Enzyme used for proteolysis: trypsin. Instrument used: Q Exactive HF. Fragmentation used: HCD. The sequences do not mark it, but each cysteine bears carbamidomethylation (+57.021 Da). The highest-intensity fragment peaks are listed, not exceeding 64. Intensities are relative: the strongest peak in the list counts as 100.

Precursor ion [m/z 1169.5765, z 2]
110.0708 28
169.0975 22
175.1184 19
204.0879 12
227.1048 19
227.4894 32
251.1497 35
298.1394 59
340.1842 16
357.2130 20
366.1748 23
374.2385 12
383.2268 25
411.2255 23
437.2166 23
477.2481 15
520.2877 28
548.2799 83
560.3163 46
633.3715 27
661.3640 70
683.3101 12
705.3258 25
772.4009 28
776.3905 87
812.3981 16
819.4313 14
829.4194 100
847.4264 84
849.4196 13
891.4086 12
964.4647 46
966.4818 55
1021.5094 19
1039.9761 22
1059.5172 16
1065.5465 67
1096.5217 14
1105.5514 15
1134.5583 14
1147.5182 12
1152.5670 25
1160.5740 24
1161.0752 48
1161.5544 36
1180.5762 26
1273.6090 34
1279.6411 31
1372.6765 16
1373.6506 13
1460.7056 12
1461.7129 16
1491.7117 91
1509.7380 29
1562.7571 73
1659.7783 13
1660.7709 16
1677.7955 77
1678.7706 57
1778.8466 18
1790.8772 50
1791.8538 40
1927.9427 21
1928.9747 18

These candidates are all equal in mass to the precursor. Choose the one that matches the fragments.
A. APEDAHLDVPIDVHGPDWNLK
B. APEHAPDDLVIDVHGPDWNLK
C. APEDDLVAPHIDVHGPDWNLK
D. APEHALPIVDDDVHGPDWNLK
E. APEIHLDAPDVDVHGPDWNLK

Answer: E

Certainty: 99%
Fragment assignments:
mz,ion
110.0708,immonium H
169.0975,b2
251.1497,int IH
298.1394,b3
340.1842,int PEI
357.2130,y3-17
366.1748,int HLD
374.2385,y3
383.2268,a4
411.2255,b4
437.2166,int HLDA
477.2481,int PEIH
520.2877,a5
548.2799,b5
560.3163,y4
633.3715,a6
661.3640,b6
772.4009,y6
776.3905,b7
812.3981,y7-17
819.4313,a8
829.4194,y7
847.4264,b8
964.4647,y17^2
966.4818,y8
1039.9761,b19^2
1059.5172,b10
1065.5465,y9
1096.5217,b20^2
1160.5740,parent-18^2
1161.0752,parent-17^2
1180.5762,y10
1273.6090,b12
1279.6411,y11
1372.6765,b13
1491.7117,y13
1509.7380,b14
1562.7571,y14
1659.7783,y15-18
1660.7709,y15-17
1677.7955,y15
1778.8466,b17
1790.8772,y16
1927.9427,y17